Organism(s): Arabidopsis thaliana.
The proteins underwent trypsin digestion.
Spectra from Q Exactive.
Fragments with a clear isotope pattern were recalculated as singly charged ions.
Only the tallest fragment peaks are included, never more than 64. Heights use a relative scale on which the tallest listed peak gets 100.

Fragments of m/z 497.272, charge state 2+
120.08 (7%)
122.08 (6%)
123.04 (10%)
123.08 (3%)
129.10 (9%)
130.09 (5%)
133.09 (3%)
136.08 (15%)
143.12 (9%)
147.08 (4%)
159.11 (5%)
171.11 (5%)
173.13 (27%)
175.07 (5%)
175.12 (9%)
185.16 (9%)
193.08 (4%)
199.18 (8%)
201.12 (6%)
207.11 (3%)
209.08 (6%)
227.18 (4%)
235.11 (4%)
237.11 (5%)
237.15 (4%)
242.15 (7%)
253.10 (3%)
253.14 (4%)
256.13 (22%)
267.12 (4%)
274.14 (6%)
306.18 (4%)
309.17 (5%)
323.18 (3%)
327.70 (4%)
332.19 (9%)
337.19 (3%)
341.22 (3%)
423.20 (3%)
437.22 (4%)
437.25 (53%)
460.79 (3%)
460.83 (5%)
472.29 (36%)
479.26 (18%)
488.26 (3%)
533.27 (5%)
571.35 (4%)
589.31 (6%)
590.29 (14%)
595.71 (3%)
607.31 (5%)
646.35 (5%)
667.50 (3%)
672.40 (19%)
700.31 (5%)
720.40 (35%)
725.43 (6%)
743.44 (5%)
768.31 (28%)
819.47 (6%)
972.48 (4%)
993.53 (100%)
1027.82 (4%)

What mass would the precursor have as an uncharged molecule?
The m/z less the proton mass (1.00728), all multiplied by 2, is 992.529 Da.

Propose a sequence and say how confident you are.
SSVIQFANK
Match confidence: 0.99
Other possibilities: none close

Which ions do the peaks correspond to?
p = 993.53, y(6) = 720.40, b(3)-H2O = 256.13, y(4) = 479.26, y(5)-NH3 = 590.29, y(3) = 332.19, y(1)-H2O = 129.10, imm F = 120.08, y(7) = 819.47, b(3) = 274.14, y(5) = 607.31, b(2) = 175.07, y(1)-NH3 = 130.09, a(2) = 147.08, int(VIQ) = 341.22

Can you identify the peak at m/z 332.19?
Ion y(3) is the peak at m/z 332.19: the last 3 residues (ANK), charge 1+.